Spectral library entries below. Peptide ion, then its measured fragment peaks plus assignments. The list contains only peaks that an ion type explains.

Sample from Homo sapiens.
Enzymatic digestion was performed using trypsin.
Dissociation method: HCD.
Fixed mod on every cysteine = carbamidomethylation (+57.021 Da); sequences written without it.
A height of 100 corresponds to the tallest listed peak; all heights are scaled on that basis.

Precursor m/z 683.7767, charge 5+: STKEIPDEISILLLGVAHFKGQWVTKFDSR
mz[173.129]=23 = int. IS-CO
mz[199.181]=27 = int. IL-CO
mz[201.124]=20 = int. IS
mz[213.087]=10 = int. PD
mz[227.176]=25 = int. IL
mz[262.151]=100 = y2
mz[314.208]=22 = int. ISI
mz[342.130]=21 = int. PDE
mz[427.292]=10 = int. ISIL
mz[446.225]=12 = b4
mz[450.720]=11 = b8++
mz[455.213]=11 = int. EIPD
mz[524.242]=19 = y4
mz[541.773]=16 = b10-H2O++
mz[559.310]=45 = b5
mz[598.315]=10 = b11-H2O++
mz[621.662]=51 = y16+++
mz[652.342]=10 = y5
mz[659.357]=49 = y17+++
mz[697.051]=48 = y18+++
mz[734.746]=41 = y19+++
mz[749.896]=13 = y12++
mz[753.388]=34 = y6
mz[771.390]=12 = b7
mz[772.438]=10 = y20+++
mz[801.445]=28 = y21+++
mz[818.424]=19 = y13++
mz[852.458]=11 = y7
mz[853.943]=23 = y14++
mz[900.432]=59 = b8
mz[931.988]=46 = y16++
mz[988.531]=29 = y17++
mz[1045.075]=13 = y18++
mz[1082.539]=21 = b10-H2O
mz[1100.547]=12 = b10
mz[1223.625]=10 = y10
Posterior probability: 99%